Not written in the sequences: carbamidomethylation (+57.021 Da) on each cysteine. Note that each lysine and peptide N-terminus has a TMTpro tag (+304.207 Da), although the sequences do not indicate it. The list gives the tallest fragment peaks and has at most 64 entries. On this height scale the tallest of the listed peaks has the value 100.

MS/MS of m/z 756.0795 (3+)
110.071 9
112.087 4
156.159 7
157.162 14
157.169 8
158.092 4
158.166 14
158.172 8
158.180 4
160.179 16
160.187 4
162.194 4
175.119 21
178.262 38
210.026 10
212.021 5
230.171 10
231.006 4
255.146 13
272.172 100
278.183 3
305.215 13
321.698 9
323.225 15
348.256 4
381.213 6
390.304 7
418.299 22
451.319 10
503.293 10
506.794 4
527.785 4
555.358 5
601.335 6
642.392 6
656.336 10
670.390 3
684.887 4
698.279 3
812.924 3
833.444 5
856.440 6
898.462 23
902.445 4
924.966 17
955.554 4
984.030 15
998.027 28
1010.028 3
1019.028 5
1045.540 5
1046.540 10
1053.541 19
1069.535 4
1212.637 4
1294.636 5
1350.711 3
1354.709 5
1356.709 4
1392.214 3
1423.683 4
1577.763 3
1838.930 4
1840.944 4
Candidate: IHSLAEGAERPAEISEPR [confident]
PTMs: only the fixed ones; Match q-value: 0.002; Protein match: Large ribosomal subunit protein uL4m (Mrpl4, Q9DCU6); Protein's organism: Mus musculus; Specificity: one end was not made by the enzyme; Residues whose order the peaks leave open: L4-E6, A8-E9, P11-E13, I14-E16
Labelled peaks:
ion	m/z
immonium H	110.071
immonium R-NH3	112.087
y1-NH3+	158.092
y1+	175.119
y2-NH3+	255.146
y2+	272.172
b2++	278.183
whole tag	305.215
b3++	321.698
a1+	390.304
b1+	418.299
b7++	506.794
y9++	527.785
b2+	555.358
y5+	601.335
b3+	642.392
y12++	656.336
b10++	684.887
y15++	812.924
b13++	833.444
y16++	856.440
y8+	898.462
y17++	924.966
b6+	955.554
b16++	998.027
y12-NH3+	1294.636
y13-NH3+	1423.683

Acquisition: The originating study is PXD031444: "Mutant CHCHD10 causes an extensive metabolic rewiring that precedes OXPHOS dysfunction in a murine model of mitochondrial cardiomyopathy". Sampled organism(s): Mus musculus. Conditions of this sample: material: heart. The peptides result from digestion with trypsin. Fragment spectra were generated by HCD and measured on Orbitrap Fusion Lumos.